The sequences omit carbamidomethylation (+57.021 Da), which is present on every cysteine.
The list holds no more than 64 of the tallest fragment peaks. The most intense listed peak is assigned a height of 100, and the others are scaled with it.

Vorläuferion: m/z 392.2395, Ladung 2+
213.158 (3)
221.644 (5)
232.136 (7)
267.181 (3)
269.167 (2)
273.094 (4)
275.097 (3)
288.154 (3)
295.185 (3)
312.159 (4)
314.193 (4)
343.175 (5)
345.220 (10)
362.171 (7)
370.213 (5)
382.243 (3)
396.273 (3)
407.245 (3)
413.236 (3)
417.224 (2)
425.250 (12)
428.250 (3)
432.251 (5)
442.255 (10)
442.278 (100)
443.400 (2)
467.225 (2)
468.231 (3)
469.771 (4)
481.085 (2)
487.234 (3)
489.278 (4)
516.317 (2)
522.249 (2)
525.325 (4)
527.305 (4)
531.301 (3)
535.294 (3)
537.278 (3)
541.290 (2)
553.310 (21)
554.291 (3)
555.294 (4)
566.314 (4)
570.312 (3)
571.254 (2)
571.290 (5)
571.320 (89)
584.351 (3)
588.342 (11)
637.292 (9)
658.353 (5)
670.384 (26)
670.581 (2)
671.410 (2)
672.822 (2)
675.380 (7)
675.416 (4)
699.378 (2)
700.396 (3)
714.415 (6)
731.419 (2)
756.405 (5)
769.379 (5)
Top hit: LVEPIGR (95%)
Modified residues: none | Monoisotopic mass: 782.4650 Da | Mass error: -0.8 ppm | Bonds covered: 4 of 6
Marked peaks: {"213.158": "b2", "221.644": "y4²⁺", "345.220": "y3", "425.250": "y4-NH3", "442.278": "y4", "553.310": "y5-H2O", "554.291": "y5-NH3", "571.320": "y5", "670.384": "y6"}

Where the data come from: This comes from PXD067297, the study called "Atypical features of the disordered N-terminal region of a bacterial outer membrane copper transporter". The sample under study is from Caulobacter vibrioides NA1000. Recorded for this sample: strain: NA1000; medium: PYE. Cleavage enzyme: trypsin. Instrument = timsTOF Pro.